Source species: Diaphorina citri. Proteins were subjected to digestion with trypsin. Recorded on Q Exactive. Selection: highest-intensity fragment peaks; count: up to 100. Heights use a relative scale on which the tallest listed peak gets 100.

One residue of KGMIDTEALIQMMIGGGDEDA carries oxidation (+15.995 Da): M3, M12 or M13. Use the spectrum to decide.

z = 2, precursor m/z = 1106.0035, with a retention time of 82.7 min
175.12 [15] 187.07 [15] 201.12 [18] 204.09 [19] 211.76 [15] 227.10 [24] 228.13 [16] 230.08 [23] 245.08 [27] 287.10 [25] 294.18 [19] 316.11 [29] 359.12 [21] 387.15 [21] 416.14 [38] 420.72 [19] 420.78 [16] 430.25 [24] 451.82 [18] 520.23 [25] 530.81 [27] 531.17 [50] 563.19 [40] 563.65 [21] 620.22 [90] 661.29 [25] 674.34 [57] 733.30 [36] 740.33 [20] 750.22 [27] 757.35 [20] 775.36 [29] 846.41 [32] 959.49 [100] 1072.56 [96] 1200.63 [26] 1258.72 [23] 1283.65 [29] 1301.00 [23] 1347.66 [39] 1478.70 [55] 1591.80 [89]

M12 bears the modification, and the peptide is KGMIDTEALIQM[Oxidation]MIGGGDEDA. For b(12)^2+ at 674.34 and b(12) at 1347.66, M12 gives a match and placement on M13 gives none. The site that agrees with b(8) at 846.41, b(9) at 959.49 and b(10) at 1072.56 is M12 and not M3.

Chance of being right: 98%
Matched peaks: y(2)-H2O at 187.07, internal-IGG at 228.13, internal-GGD at 230.08, internal-DE at 245.08, internal-GGGD at 287.10, y(3)-H2O at 316.11, internal-GGDE at 359.12, b(4) at 430.25, internal-IQM[Oxidation]M at 520.23, y(6) at 563.19, y(7) at 620.22, b(12)^2+ at 674.34, y(8) at 733.30, b(7)-H2O at 757.35, b(7) at 775.36, b(8) at 846.41, b(9) at 959.49, b(10) at 1072.56, b(11) at 1200.63, b(12) at 1347.66, b(13) at 1478.70, b(14) at 1591.80